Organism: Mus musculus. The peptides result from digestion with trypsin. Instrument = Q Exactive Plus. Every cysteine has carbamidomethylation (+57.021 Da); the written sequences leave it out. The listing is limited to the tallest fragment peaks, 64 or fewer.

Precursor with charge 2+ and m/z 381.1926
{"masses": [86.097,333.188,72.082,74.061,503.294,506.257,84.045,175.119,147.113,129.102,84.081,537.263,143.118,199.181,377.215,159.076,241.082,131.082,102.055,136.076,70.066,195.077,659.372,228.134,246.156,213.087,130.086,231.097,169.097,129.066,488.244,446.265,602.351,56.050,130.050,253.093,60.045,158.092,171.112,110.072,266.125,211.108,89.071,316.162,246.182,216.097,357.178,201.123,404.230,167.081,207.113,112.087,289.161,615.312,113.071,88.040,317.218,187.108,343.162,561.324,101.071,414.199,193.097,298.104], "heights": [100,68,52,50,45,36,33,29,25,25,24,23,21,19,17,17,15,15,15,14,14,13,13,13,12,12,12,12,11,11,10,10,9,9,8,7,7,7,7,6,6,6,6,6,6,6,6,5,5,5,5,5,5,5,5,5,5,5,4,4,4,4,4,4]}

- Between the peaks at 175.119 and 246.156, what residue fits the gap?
  The peaks are 71.037 apart, matching alanine (A) with residue mass 71.037.

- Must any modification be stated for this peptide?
  The answer is no.

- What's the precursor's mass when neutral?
  By the relation M = (m/z − 1.00728) × 2, M is 760.371 Da.

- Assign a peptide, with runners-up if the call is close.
  - EEGLSAR, 99%

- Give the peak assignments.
  imm(S) (60.045); imm(E-H2O) (84.045); imm(L/I) (86.097); a1 (102.055); imm(R-NH3) (112.087); y1-NH3 (158.092); y1 (175.119); a2 (231.097); b2-H2O (241.082); y2 (246.156); b3-H2O (298.104); y3-NH3 (316.162); y3 (333.188); y5 (503.294); y6-NH3 (615.312)

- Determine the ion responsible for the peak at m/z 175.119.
  The peak at m/z 175.119 comes from y1, that is, the last residue (R), charge 1+.